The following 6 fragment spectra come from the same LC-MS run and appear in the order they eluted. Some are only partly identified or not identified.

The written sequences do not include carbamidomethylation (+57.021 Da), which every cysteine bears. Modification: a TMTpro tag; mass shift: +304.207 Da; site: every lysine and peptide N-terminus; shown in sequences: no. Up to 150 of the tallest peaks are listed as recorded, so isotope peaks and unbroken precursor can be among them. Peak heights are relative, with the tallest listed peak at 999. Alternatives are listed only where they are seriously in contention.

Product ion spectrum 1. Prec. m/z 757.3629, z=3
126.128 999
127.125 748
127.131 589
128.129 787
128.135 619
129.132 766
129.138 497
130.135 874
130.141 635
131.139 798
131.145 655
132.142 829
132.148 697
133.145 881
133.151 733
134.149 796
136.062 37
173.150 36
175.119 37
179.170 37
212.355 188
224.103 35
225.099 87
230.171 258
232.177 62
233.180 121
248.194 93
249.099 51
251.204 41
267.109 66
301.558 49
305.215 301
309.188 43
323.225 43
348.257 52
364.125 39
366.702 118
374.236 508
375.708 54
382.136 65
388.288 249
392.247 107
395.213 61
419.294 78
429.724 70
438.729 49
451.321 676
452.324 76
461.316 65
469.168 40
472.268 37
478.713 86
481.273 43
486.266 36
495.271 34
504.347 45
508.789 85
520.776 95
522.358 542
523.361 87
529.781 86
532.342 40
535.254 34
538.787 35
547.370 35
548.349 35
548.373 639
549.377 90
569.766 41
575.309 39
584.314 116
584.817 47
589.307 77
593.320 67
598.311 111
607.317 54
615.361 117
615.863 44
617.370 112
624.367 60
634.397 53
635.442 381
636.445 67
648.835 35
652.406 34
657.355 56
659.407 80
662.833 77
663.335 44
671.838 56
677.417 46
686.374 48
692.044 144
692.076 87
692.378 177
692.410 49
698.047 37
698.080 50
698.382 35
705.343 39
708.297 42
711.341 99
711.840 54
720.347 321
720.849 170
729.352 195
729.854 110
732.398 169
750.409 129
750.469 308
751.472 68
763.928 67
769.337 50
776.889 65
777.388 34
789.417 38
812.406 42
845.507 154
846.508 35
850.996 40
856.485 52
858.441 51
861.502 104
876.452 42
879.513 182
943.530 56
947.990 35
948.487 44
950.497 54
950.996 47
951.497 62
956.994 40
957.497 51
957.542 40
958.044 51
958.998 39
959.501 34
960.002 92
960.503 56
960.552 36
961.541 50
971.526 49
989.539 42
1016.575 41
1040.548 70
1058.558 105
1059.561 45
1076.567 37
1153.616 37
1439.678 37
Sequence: RSS(ph)DGSLS(ph)HEDLAK
Certainty: leaning, 65%
Also possible: RS(ph)SDGSLS(ph)HEDLAK (doubtful, 25%)
Positional isomers that this scan does not fully resolve.
Protein match: Liprin-alpha 1 (Ppfia1, B8QI33)
Species: Mus musculus
Neutral mass: 2269.067 Da
Ion assignments, taking the likeliest candidate: 126.128 = tag reporter; 133.145 = tag reporter; 130.135 = tag reporter; 132.142 = tag reporter; 131.139 = tag reporter; 134.149 = tag reporter; 128.129 = tag reporter; 129.132 = tag reporter; 127.125 = tag reporter; 133.151 = tag reporter; 132.148 = tag reporter; 451.321 = y1; 131.145 = tag reporter; 130.141 = tag reporter; 128.135 = tag reporter; 127.131 = tag reporter; 522.358 = y2; 129.138 = tag reporter; 635.442 = y3; 750.469 = y4; 305.215 = intact tag; 879.513 = y5; 732.398 = b4-H3PO4; 366.702 = b4-H3PO4++; 617.370 = b3-H3PO4; 861.502 = y5-H2O; 523.361 = y2 iso1; 478.713 = b6-H2O++; 508.789 = y6++; 452.324 = y1 iso1; 751.472 = y4 iso1; 636.445 = y3 iso1; 382.136 = internal HED; 461.316 = b1; 395.213 = b5-H3PO4++; 769.337 = b11-H3PO4++; 438.729 = b6-H3PO4++; 504.347 = y2-H2O; 309.188 = b3-H3PO4++; 989.539 = b7-H3PO4; 876.452 = b6-H3PO4; 1016.575 = y6; 364.125 = internal HED-H2O; 789.417 = b5-H3PO4; 648.835 = y8++; 548.349 = b2; 535.254 = b7-H2O++; 495.271 = b7-H3PO4++

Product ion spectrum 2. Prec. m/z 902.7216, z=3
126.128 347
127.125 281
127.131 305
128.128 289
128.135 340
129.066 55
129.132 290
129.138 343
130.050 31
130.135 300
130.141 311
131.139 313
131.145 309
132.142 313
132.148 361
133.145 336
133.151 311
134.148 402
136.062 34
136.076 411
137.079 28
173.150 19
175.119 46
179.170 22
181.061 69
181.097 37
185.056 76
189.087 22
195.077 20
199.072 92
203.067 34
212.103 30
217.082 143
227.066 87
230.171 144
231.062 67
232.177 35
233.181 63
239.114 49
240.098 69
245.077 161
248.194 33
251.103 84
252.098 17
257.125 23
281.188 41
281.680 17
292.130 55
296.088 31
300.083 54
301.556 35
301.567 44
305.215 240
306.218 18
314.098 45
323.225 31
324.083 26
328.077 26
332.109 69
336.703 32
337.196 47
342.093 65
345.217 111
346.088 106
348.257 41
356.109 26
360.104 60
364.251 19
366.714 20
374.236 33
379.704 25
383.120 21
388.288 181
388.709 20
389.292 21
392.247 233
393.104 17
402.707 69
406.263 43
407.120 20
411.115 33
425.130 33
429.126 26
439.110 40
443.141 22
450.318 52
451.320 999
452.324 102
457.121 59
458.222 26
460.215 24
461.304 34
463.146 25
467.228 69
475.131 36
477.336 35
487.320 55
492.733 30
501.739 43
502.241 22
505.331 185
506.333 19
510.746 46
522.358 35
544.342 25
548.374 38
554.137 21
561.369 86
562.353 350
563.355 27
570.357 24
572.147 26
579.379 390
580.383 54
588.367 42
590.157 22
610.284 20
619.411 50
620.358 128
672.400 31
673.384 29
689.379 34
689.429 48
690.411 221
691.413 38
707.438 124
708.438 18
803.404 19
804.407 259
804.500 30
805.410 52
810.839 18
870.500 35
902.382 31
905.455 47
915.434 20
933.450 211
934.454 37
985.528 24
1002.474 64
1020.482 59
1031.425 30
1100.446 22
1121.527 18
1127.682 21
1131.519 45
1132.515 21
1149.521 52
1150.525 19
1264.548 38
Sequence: SLDS(ph)DESEDEDDDYQQK
Certainty: confident, 99%
Elemental formula: C95[13C]14H167N22[15N]4O51P
Protein match: 28 kDa heat- and acid-stable phosphoprotein (Pdap1, Q3UHX2)
Species: Mus musculus
Neutral mass: 2705.143 Da
Ion assignments: 451.320 = y1; 136.076 = Imm-Y; 134.148 = tag reporter; 579.379 = y2; 132.148 = tag reporter; 562.353 = y2-NH3; 126.128 = tag reporter; 129.138 = tag reporter; 128.135 = tag reporter; 133.145 = tag reporter; 131.139 = tag reporter; 132.142 = tag reporter; 130.141 = tag reporter; 133.151 = tag reporter; 131.145 = tag reporter; 127.131 = tag reporter; 130.135 = tag reporter; 129.132 = tag reporter; 128.128 = tag reporter; 127.125 = tag reporter; 804.407 = b5-H3PO4; 305.215 = intact tag; 392.247 = b1; 690.411 = y3-NH3; 933.450 = b6-H3PO4; 505.331 = b2; 245.077 = internal DE; 217.082 = internal ES; 620.358 = b3; 707.438 = y3; 346.088 = internal DDD; 452.324 = y1 iso1; 199.072 = internal ES-H2O; 227.066 = internal DE-H2O; 561.369 = y2-H2O; 332.109 = internal DES; 231.062 = internal DD; 342.093 = internal DED-H2O; 360.104 = internal DED; 1020.482 = b7-H3PO4; 487.320 = b2-H2O; 292.130 = internal YQ; 580.383 = y2 iso1; 805.410 = b5-H3PO4 iso1; 1149.521 = b8-H3PO4; 689.429 = y3-H2O; 314.098 = internal DES-H2O; 691.413 = y3-NH3 iso1; 1264.548 = b9-H3PO4; 934.454 = b6-H3PO4 iso1; 475.131 = internal DEDD; 477.336 = a2; 870.500 = y4; 689.379 = b4-H3PO4; 203.067 = internal DD-CO; 1031.425 = b6; 137.079 = Imm-Y iso1; 563.355 = y2-NH3 iso1; 985.528 = y5; 257.125 = internal QQ; 1100.446 = b7-H2O; 189.087 = internal ES-CO; 364.251 = a1; 506.333 = b2 iso1; 1150.525 = b8-H3PO4 iso1; 306.218 = intact tag iso1; 708.438 = y3 iso1; 281.680 = y2-NH3++

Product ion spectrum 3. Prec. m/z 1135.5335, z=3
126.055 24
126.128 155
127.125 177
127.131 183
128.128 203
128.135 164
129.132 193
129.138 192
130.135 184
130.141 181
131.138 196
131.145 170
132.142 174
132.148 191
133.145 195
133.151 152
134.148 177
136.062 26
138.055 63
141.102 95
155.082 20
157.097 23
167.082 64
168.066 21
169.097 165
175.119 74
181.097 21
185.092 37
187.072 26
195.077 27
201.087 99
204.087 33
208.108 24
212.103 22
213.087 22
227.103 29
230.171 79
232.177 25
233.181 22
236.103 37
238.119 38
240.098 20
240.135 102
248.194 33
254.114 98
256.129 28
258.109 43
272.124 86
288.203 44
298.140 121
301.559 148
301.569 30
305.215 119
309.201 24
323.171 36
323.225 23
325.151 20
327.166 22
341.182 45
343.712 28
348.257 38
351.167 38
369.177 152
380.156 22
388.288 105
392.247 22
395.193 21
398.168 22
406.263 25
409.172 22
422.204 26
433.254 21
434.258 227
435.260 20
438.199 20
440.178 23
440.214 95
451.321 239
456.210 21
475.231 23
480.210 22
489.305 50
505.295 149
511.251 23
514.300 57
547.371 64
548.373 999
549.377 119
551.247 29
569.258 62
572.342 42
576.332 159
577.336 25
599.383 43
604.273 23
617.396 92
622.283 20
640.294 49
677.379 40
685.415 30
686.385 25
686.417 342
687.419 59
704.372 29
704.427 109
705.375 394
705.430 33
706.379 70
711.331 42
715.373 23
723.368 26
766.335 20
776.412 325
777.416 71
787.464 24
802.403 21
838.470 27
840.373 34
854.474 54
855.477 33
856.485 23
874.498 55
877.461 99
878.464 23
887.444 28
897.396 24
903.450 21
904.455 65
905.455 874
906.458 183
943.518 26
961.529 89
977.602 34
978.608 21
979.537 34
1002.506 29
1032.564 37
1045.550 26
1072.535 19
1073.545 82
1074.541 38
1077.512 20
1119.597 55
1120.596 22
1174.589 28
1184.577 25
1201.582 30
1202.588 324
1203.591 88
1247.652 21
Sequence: EAAEAEPAEPSSPAAEAEGASASSTSS(ph)PK
Certainty: confident, 99%
Elemental formula: C126[13C]14H225N32[15N]4O59P
Protein match: Myristoylated alanine-rich C-kinase substrate (Marcks, P26645)
Species: Mus musculus
Neutral mass: 3403.579 Da
Ion assignments: 548.373 = y2; 905.455 = b6; 705.375 = b4; 776.412 = b5; 1202.588 = b9; 451.321 = y1; 434.258 = b1; 128.128 = tag reporter; 131.138 = tag reporter; 133.145 = tag reporter; 129.132 = tag reporter; 129.138 = tag reporter; 132.148 = tag reporter; 130.135 = tag reporter; 127.131 = tag reporter; 906.458 = b6 iso1; 130.141 = tag reporter; 127.125 = tag reporter; 134.148 = tag reporter; 132.142 = tag reporter; 131.145 = tag reporter; 169.097 = internal PA; 128.135 = tag reporter; 576.332 = b3; 126.128 = tag reporter; 133.151 = tag reporter; 369.177 = internal AEPA; 505.295 = b2; 298.140 = internal AEP; 305.215 = intact tag; 549.377 = y2 iso1; 704.427 = y4-H3PO4; 240.135 = internal PAA; 877.461 = a6; 201.087 = internal AE; 254.114 = internal AAE-H2O; 141.102 = internal PA-CO; 440.214 = internal PSSPA; 617.396 = y3-H3PO4; 1203.591 = b9 iso1; 272.124 = internal AAE; 1073.545 = b8; 777.416 = b5 iso1; 706.379 = b4 iso1; 167.082 = internal PS-H2O; 569.258 = internal PAEPSS; 258.109 = internal AEG; 677.379 = a4; 238.119 = internal SPA-H2O; 1074.541 = b8 iso1; 185.092 = internal PS; 979.537 = y7-H3PO4; 705.430 = y4-H3PO4 iso1; 1201.582 = y23-H3PO4++; 1002.506 = b7; 227.103 = internal EP; 887.444 = b6-H2O; 256.129 = internal SPA; 1174.589 = a9; 187.072 = internal EG; 1045.550 = a8; 1184.577 = b9-H2O; 577.336 = b3 iso1; 406.263 = a1; 309.201 = y3-H3PO4++; 715.373 = y3; 511.251 = internal PSSPAA; 878.464 = a6 iso1; 157.097 = internal PS-CO; 327.166 = internal SPAA; 903.450 = y5; 395.193 = internal PAEP; 802.403 = y4; 1077.512 = y7; 240.098 = internal AEG-H2O; 435.260 = b1 iso1

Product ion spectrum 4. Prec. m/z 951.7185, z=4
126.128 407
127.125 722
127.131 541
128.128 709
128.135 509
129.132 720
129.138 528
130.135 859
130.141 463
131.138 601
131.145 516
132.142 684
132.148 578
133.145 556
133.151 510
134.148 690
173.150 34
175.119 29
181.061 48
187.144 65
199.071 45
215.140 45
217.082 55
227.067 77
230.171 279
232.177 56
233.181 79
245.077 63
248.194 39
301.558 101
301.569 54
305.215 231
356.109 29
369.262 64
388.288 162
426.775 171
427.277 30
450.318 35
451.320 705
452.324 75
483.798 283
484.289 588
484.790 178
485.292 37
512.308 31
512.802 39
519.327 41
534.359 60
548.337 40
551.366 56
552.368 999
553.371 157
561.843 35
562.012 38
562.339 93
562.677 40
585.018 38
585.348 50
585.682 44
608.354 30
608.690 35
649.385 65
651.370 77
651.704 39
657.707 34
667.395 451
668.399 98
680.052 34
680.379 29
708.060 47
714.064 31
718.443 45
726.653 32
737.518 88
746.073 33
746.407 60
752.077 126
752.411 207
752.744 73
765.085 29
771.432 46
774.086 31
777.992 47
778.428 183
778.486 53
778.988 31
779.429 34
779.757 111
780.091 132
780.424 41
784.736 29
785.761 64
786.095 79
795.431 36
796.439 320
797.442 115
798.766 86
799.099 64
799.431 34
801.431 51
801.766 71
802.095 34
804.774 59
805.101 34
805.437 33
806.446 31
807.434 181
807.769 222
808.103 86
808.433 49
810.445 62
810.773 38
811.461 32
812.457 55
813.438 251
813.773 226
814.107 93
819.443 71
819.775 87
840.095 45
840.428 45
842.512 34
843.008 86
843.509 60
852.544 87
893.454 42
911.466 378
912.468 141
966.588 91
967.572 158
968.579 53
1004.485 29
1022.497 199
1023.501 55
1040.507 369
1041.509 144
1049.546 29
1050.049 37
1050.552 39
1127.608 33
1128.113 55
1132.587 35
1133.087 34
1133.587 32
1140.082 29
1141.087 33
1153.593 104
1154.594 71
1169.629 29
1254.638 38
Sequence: KNDGVKES(ph)S(ph)ESTNTTIEDEDTK
Certainty: doubtful, 15%
Also possible: KNDGVKES(ph)SES(ph)TNTTIEDEDTK (doubtful, 15%); KNDGVKESS(ph)ES(ph)TNTTIEDEDTK (doubtful, 15%); KNDGVKESSES(ph)T(ph)NTTIEDEDTK (doubtful, 10%)
Positional isomers that this scan does not fully resolve.
Neutral mass: 3802.845 Da
Ion assignments, taking the likeliest candidate: 552.368 = y2; 130.135 = tag reporter; 127.125 = tag reporter; 129.132 = tag reporter; 128.128 = tag reporter; 451.320 = y1; 134.148 = tag reporter; 132.142 = tag reporter; 131.138 = tag reporter; 132.148 = tag reporter; 133.145 = tag reporter; 127.131 = tag reporter; 129.138 = tag reporter; 131.145 = tag reporter; 133.151 = tag reporter; 128.135 = tag reporter; 130.141 = tag reporter; 667.395 = y3; 126.128 = tag reporter; 911.466 = y5; 1040.507 = y6; 796.439 = y4; 483.798 = b3++; 305.215 = intact tag; 1022.497 = y6-H2O; 778.428 = y4-H2O; 553.371 = y2 iso1; 1041.509 = y6 iso1; 912.468 = y5 iso1; 797.442 = y4 iso1; 1153.593 = y7; 668.399 = y3 iso1; 966.588 = b3; 737.518 = b1; 227.067 = internal ED-H2O; 452.324 = y1 iso1; 1154.594 = y7 iso1; 649.385 = y3-H2O; 187.144 = internal TI-CO; 369.262 = b1++; 245.077 = internal ED; 534.359 = y2-H2O; 217.082 = internal ES; 1023.501 = y6-H2O iso1; 777.992 = b6++; 199.071 = internal ES-H2O; 718.443 = internal GVKE; 215.140 = internal TI; 893.454 = y5-H2O; 562.012 = b7+++; 1254.638 = y8; 561.843 = b5++; 779.429 = y4-H2O iso1; 842.512 = b7++; 512.308 = b4++

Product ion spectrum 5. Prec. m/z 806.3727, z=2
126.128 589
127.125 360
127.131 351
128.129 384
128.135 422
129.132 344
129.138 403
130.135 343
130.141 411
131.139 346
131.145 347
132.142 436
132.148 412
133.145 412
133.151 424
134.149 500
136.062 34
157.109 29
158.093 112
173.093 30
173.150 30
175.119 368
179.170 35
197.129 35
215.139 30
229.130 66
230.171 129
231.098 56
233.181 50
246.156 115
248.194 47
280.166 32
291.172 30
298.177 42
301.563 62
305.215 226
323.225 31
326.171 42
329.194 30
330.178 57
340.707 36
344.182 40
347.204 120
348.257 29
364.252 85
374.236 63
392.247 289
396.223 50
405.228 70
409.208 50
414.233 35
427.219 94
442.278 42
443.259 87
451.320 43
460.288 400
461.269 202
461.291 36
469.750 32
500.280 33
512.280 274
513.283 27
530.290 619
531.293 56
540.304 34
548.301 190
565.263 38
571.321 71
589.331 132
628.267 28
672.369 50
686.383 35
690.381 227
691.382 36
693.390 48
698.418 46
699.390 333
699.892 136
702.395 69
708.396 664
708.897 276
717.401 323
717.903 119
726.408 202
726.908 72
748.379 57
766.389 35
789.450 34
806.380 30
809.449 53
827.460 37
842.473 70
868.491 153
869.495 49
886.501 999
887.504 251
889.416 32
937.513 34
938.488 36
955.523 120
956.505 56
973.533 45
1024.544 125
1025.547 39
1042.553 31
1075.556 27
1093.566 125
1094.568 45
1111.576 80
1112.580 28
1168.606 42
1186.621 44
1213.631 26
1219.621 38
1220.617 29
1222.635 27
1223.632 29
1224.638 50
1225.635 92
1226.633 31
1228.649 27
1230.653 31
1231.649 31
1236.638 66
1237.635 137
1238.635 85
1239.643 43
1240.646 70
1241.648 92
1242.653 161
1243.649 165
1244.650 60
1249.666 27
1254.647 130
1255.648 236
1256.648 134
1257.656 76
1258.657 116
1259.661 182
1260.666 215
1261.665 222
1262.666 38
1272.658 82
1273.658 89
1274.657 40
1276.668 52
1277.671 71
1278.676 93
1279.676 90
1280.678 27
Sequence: SS(ph)S(ph)PVTELTAR
Certainty: fairly confident, 90%
Also possible: S(ph)SS(ph)PVTELTAR (doubtful, 5%)
Positional isomers that this scan does not fully resolve.
Elemental formula: C55[13C]7H109N15[15N]2O28P2
Protein match: Serine/arginine repetitive matrix protein 2 (Srrm2, Q8BTI8)
Species: Mus musculus
Neutral mass: 1610.731 Da
Ion assignments, taking the likeliest candidate: 886.501 = y8; 126.128 = tag reporter; 134.149 = tag reporter; 132.142 = tag reporter; 133.151 = tag reporter; 128.135 = tag reporter; 133.145 = tag reporter; 132.148 = tag reporter; 130.141 = tag reporter; 129.138 = tag reporter; 460.288 = y4; 128.129 = tag reporter; 175.119 = y1; 127.125 = tag reporter; 127.131 = tag reporter; 131.145 = tag reporter; 131.139 = tag reporter; 129.132 = tag reporter; 130.135 = tag reporter; 392.247 = b1; 887.504 = y8 iso1; 690.381 = y6; 305.215 = intact tag; 461.269 = b2-H3PO4; 868.491 = y8-H2O; 589.331 = y5; 955.523 = y9-H3PO4; 347.204 = y3; 246.156 = y2; 158.093 = y1-NH3; 427.219 = internal PVTE; 443.259 = y4-NH3; 364.252 = a1; 571.321 = y5-H2O; 229.130 = y2-NH3; 330.178 = y3-NH3; 672.369 = y6-H2O; 869.495 = y8-H2O iso1; 326.171 = internal TEL-H2O; 298.177 = internal PVT; 442.278 = y4-H2O; 344.182 = internal TEL; 691.382 = y6 iso1; 461.291 = y4 iso1; 540.304 = internal PVTEL; 789.450 = y7; 280.166 = internal PVT-H2O; 329.194 = y3-H2O; 157.109 = y1-H2O; 628.267 = b3-H3PO4

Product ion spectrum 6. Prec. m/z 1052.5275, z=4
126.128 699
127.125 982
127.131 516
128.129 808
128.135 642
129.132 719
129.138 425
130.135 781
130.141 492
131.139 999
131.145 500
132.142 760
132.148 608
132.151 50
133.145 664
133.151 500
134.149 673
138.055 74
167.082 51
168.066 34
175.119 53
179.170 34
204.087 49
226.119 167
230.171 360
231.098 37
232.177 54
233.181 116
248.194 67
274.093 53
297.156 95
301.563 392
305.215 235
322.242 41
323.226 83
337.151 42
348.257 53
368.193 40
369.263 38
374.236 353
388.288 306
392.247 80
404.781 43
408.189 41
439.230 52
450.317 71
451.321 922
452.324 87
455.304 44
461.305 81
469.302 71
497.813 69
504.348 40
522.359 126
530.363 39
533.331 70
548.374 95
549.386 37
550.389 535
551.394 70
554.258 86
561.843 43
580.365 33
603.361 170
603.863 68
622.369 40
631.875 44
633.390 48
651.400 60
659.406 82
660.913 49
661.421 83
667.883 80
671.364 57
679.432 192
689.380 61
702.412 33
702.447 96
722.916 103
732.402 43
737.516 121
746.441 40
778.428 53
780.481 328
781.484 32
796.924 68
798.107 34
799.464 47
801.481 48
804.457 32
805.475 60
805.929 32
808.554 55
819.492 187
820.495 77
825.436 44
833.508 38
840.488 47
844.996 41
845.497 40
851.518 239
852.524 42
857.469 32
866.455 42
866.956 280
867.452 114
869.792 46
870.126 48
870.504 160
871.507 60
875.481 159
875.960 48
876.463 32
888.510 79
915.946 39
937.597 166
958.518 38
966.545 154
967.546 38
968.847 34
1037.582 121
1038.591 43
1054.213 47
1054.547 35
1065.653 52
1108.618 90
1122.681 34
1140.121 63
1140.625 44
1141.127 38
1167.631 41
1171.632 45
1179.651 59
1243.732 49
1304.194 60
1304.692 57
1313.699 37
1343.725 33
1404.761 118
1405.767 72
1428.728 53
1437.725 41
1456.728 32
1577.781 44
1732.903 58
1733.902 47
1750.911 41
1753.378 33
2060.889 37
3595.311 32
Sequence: KAEGAGT(ph)EEEGT(ph)PKESEPQAAADATEVK
Certainty: tentative, 60%
Also possible: KAEGAGT(ph)EEEGTPKES(ph)EPQAAADATEVK (tentative, 40%)
Positional isomers that this scan does not fully resolve.
Protein match: Brain acid soluble protein 1 (Basp1, Q91XV3)
Species: Mus musculus
Neutral mass: 4206.081 Da
Ion assignments, taking the likeliest candidate: 131.139 = tag reporter; 127.125 = tag reporter; 451.321 = y1; 128.129 = tag reporter; 130.135 = tag reporter; 132.142 = tag reporter; 129.132 = tag reporter; 126.128 = tag reporter; 134.149 = tag reporter; 133.145 = tag reporter; 128.135 = tag reporter; 132.148 = tag reporter; 550.389 = y2; 127.131 = tag reporter; 131.145 = tag reporter; 133.151 = tag reporter; 130.141 = tag reporter; 129.138 = tag reporter; 780.481 = y4; 851.518 = y5; 305.215 = intact tag; 679.432 = y3; 603.361 = b7-H3PO4++; 226.119 = internal PQ; 937.597 = b3; 875.481 = internal PKESE; 966.545 = y6; 1037.582 = y7; 737.516 = b1; 1404.761 = y11; 297.156 = internal PQA; 1108.618 = y8; 452.324 = y1 iso1; 554.258 = internal PQAAAD; 661.421 = y3-H2O; 659.406 = internal PKE; 667.883 = b8-H3PO4++; 1405.767 = y11 iso1; 469.302 = b3++; 533.331 = b5++; 551.394 = y2 iso1; 497.813 = b4++; 603.863 = b7-H3PO4++ iso1; 796.924 = b10-H3PO4++; 1140.121 = y16++; 1179.651 = y9; 808.554 = b2; 778.428 = internal KESE; 1065.653 = b5; 439.230 = internal PQAAA; 132.151 = tag reporter; 825.436 = b11-H3PO4++; 1140.625 = y16++ iso1; 561.843 = b6++; 1038.591 = y7 iso1; 404.781 = b2++; 732.402 = b9-H3PO4++; 852.524 = y5 iso1; 368.193 = internal PQAA; 746.441 = internal PKES; 915.946 = b12-H3PO4++; 530.363 = internal PK; 833.508 = y5-H2O; 369.263 = b1++; 1141.127 = y16++ iso2; 967.546 = y6 iso1; 231.098 = internal TE; 1122.681 = b6; 781.484 = y4 iso1

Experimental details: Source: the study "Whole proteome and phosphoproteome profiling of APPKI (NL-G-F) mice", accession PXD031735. Species sampled: Mus musculus. Sample conditions: material: brain. Proteins were proteolysed with trypsin. Fragmentation by HCD; spectra measured on Q Exactive HF.